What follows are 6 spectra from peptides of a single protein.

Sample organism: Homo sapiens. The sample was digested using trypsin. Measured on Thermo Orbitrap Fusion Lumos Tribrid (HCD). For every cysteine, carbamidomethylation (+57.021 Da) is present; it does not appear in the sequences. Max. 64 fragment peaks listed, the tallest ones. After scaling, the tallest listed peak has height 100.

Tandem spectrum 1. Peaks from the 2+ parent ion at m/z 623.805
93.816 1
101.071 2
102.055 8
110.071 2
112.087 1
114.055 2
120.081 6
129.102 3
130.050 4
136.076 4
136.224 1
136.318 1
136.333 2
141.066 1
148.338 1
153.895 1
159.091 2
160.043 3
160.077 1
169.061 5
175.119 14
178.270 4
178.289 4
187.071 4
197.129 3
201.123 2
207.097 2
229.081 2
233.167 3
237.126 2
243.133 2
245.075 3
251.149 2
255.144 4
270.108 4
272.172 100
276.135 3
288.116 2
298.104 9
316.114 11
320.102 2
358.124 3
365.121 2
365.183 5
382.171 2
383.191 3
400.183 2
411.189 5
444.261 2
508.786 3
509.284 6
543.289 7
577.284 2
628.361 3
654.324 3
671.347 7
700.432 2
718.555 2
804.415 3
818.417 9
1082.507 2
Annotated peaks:
y1 +R: 175.119
y2 +P: 272.172
y5 +GVD: 543.289
y6 +Q: 671.347
y7 +F: 818.417
b2 +EG: 187.071
b3 +E: 316.114
y2-NH3: 255.144
y6-NH3: 654.324
b2-H2O: 169.061
b3-H2O: 298.104
b4-H2O: 411.189
a1: 102.055
a3: 288.116
int EL: 243.133
int FQ: 276.135
int QGVD: 400.183
imm(Q): 101.071
imm(R-NH3): 112.087
imm(F): 120.081
Putative peptide: EGELFQGVDPR (99%)

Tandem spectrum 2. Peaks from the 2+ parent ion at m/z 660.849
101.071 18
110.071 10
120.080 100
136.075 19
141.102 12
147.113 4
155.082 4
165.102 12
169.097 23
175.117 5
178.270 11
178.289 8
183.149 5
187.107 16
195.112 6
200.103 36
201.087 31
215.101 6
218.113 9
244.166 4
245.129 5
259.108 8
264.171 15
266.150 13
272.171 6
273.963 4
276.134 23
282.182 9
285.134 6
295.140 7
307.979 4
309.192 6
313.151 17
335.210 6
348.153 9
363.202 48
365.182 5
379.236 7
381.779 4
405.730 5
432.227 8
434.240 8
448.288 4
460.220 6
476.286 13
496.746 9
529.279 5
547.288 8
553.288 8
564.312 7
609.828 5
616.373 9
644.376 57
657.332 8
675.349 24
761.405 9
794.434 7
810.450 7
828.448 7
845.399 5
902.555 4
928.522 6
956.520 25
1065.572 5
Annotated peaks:
y2 +QA: 218.113
y3 +F: 365.182
b2 +AP: 169.097
b3 +L: 282.182
b4 +P: 379.236
b5 +P: 476.286
b7 +PA: 644.376
b10 +PSQ: 956.520
y2-H2O: 200.103
y2-NH3: 201.087
y3-NH3: 348.153
b3-H2O: 264.171
b9-H2O: 810.450
a2: 141.102
a5: 448.288
a10: 928.522
int PP: 195.112
int PPA: 266.150
int QF: 276.134
int PSQ-H2O: 295.140
int PSQ: 313.151
int PPPA: 363.202
int PSQF: 460.220
int PPPAPS: 547.288
imm(Q): 101.071
imm(F): 120.080
Putative peptide: APLPPPAPSQFQA (99%)

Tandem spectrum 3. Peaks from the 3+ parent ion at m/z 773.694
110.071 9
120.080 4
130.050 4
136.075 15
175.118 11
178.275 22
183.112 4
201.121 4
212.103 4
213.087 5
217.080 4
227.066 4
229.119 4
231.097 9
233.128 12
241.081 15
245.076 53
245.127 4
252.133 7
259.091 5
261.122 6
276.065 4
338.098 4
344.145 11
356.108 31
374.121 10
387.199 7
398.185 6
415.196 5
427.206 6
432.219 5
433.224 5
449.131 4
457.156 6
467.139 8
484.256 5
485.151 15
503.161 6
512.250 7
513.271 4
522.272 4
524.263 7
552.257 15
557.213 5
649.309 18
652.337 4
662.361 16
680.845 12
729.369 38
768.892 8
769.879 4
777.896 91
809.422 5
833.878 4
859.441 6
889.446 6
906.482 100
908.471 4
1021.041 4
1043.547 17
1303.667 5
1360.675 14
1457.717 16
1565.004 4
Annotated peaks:
y1 +R: 175.118
y5: 662.361
y6 +F: 809.422
y7 +P: 906.482
y8 +H: 1043.547
y8(2+): 522.272
y10 +PY: 1303.667
y10(2+): 652.337
y11 +G: 1360.675
y11(2+): 680.845
y12 +P: 1457.717
y12(2+): 729.369
y13(2+) +P: 777.896
y14(2+) +Y: 859.441
b2 +EE: 259.091
b3 +D: 374.121
b4 +E: 503.161
y7-NH3: 889.446
b2-H2O: 241.081
b3-H2O: 356.108
b4-H2O: 485.151
a2: 231.097
int EV-CO: 201.121
int PN: 212.103
int ED-CO: 217.080
int ED-H2O: 227.066
int EV: 229.119
int YP-CO: 233.128
int ED: 245.076
int PF: 245.127
int PPG: 252.133
int YP: 261.122
int DEV: 344.145
int PYH: 398.185
int YPPG: 415.196
int PPGPY: 512.250
int PGPYH: 552.257
int PPGPYH: 649.309
imm(H): 110.071
imm(F): 120.080
imm(Y): 136.075
Putative peptide: EEDEVYPPGPYHPFPNYIR (99%)

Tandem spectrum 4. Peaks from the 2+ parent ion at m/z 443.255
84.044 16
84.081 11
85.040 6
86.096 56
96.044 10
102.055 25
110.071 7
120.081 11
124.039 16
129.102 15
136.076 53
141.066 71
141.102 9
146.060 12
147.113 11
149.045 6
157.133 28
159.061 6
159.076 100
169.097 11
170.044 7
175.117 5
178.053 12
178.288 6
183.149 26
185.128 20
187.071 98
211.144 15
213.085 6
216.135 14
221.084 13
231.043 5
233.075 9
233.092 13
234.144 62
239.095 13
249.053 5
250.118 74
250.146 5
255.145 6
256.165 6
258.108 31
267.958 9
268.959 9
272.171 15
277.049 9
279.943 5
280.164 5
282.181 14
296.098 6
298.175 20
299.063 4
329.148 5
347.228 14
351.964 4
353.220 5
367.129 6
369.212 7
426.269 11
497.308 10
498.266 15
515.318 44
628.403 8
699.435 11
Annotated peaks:
y1 +K: 147.113
y2 +S: 234.144
y3 +L: 347.228
y5 +AP: 515.318
y6 +L: 628.403
y7 +A: 699.435
b2 +GE: 187.071
b3 +A: 258.108
y1-H2O: 129.102
y2-H2O: 216.135
y4-H2O: 426.269
y5-H2O: 497.308
a2: 159.076
int AP-CO: 141.102
int AL-CO: 157.133
int AP: 169.097
int PL-CO: 183.149
int AL: 185.128
int PL: 211.144
int ALA: 256.165
int PLS-H2O: 280.164
int LAP: 282.181
int PLS: 298.175
int ALAP: 353.220
int APLS: 369.212
imm(E-H2O): 84.044
imm(K-NH3): 84.081
imm(L/I): 86.096
imm(E): 102.055
Putative peptide: GEALAPLSK (99%)

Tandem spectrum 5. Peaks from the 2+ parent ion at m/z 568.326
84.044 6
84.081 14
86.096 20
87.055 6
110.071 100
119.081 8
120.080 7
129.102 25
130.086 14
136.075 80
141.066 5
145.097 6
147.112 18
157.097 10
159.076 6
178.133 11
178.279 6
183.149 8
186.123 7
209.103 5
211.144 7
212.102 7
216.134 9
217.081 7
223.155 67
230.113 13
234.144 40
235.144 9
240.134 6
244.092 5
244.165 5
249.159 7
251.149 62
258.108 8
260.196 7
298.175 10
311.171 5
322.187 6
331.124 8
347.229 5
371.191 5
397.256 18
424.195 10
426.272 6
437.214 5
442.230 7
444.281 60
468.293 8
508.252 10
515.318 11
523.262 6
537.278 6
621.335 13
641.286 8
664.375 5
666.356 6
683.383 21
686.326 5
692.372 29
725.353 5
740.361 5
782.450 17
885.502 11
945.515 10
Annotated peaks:
y1 +K: 147.112
y2 +S: 234.144
y3 +L: 347.229
y4 +P: 444.281
y5 +A: 515.318
y9: 885.502
b2 +HL: 251.149
b4 +GE: 437.214
b5 +A: 508.252
b6 +L: 621.335
b6(2+): 311.171
b7 +A: 692.372
y1-H2O: 129.102
y1-NH3: 130.086
y2-H2O: 216.134
y4-H2O: 426.272
y5-H2O(2+): 249.159
a2: 223.155
a7: 664.375
int PL-CO: 183.149
int PL: 211.144
int GEA: 258.108
int PLS: 298.175
int LGEA: 371.191
imm(E-H2O): 84.044
imm(K-NH3): 84.081
imm(L/I): 86.096
imm(H): 110.071
Putative peptide: HLGEALAPLSK (99%)

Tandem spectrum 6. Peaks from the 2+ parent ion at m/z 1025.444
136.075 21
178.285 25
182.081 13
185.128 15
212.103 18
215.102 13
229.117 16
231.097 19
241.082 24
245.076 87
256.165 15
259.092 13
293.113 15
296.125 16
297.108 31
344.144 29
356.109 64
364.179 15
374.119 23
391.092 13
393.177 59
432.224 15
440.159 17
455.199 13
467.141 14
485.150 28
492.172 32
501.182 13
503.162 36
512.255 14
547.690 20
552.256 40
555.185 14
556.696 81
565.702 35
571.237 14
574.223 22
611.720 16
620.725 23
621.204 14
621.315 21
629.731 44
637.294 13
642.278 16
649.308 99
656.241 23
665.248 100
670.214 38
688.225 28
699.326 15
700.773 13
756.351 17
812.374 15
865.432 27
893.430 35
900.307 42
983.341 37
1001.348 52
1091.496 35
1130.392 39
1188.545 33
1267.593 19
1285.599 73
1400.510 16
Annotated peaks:
y1 +Y: 182.081
y2 +N: 296.125
y3 +P: 393.177
y5 +PF: 637.294
y9: 1091.496
y10 +P: 1188.545
y11 +P: 1285.599
b2 +EE: 259.092
b3 +D: 374.119
b4 +E: 503.162
b2-H2O: 241.082
b3-H2O: 356.109
b4-H2O: 485.150
a2: 231.097
int DEV: 344.144
int PGPYH: 552.256
int PPGPYH: 649.308
imm(Y): 136.075
Putative peptide: EEDEVYPPGPYHPFPNY (99%)

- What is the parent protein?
  Neurosecretory protein VGF (VGF, O15240).

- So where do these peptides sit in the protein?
  EGELFQGVDPR (70-80), APLPPPAPSQFQA (221-233), HLGEALAPLSK (257-267), GEALAPLSK (259-267), EEDEVYPPGPYHPFPNY (533-549), EEDEVYPPGPYHPFPNYIR (533-551).

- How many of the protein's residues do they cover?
  The covered part amounts to 54 of 615 residues (9%).